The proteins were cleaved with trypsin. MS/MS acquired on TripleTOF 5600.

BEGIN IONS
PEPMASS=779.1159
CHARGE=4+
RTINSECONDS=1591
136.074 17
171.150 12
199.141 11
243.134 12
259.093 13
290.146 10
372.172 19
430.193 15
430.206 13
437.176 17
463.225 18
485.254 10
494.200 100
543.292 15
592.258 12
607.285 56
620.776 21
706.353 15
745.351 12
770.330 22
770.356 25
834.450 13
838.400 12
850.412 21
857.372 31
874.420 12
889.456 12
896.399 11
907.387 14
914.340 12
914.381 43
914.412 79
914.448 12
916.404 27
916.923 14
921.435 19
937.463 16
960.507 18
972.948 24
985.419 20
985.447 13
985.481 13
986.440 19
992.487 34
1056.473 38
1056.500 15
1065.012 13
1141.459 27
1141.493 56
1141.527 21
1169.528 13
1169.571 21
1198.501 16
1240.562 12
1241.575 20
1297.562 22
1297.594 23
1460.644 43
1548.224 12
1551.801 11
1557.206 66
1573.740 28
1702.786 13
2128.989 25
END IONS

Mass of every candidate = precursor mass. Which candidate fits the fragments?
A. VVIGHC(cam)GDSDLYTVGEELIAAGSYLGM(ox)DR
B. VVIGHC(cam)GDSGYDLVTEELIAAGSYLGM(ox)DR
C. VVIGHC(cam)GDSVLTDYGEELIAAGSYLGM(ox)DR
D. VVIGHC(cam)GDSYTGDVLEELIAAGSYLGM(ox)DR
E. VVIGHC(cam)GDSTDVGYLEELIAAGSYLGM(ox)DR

Candidate E, VVIGHC(cam)GDSTDVGYLEELIAAGSYLGM(ox)DR.

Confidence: 99%
Fragment assignments: 136.074 = immonium Y | 171.150 = a2 | 199.141 = b2 | 243.134 = internal LE | 259.093 = internal EE | 290.146 = y2 | 372.172 = internal LEE | 430.206 = y4-CH4SO | 437.176 = y3 | 463.225 = b9^2+ | 485.254 = internal LEEL | 494.200 = y4 | 543.292 = y5-CH4SO | 607.285 = y5 | 620.776 = b12^2+ | 706.353 = y13^2+ | 770.356 = y6 | 838.400 = b8 | 850.412 = y8-CH4SO | 857.372 = y7 | 896.399 = y8-H2O | 907.387 = b9-H2O | 914.412 = y8 | 916.404 = b17^2+ | 921.435 = y9-CH4SO | 937.463 = y17^2+ | 972.948 = b18^2+ | 985.447 = y9 | 992.487 = y10-CH4SO | 1056.473 = y10 | 1065.012 = b20^2+ | 1141.493 = b11 | 1169.571 = y11 | 1240.562 = b12 | 1297.594 = b13 | 1460.644 = b14 | 1573.740 = b15 | 1702.786 = b16 | 2128.989 = b20